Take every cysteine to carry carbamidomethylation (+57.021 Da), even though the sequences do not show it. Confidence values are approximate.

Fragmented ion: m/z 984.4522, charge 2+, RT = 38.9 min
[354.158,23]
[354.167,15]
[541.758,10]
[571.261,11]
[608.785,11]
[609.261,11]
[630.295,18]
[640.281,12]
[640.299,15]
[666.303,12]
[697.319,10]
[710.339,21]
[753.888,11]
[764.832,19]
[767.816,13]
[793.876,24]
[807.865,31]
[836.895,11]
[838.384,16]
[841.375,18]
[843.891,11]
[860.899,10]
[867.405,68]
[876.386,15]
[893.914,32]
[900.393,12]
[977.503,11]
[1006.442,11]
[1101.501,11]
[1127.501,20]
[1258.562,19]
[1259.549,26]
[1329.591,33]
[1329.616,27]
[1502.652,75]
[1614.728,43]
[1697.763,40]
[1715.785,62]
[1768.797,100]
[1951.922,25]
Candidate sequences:
- IGPGQHYNPYMAGDLTAY, probability 0.90
Molecular formula: C89H126N22O27S
Share of listed intensity explained: 51%
Bonds covered: 7 of 17
Source protein: Cytochrome c1 (CCNA_00507, A0A0H3C704)
Neutral mass: 1966.890 Da
Cleavage: one end was not made by the enzyme
Stretches of unproven order: I1-N8, P9-Y10, G13-L15
Identified fragments: 1768.797 [b17-H2O+], 867.405 [b8+], 1715.785 [b16+], 1614.728 [b15+], 1697.763 [b16-H2O+], 893.914 [b17++], 807.865 [b15++], 1329.616 [b12+], 710.339 [y7+], 1258.562 [b11+], 841.375 [y8+], 354.167 [y3+], 1101.501 [y10+]

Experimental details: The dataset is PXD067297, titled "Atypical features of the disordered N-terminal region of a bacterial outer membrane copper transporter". The sample under study is from Caulobacter vibrioides NA1000. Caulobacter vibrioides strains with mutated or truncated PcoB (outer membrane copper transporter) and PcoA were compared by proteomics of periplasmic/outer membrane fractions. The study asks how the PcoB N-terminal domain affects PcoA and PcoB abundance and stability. Conditions of this sample: strain: NA1000; medium: PYE. The digesting enzyme was trypsin. Acquisition was done on timsTOF Pro.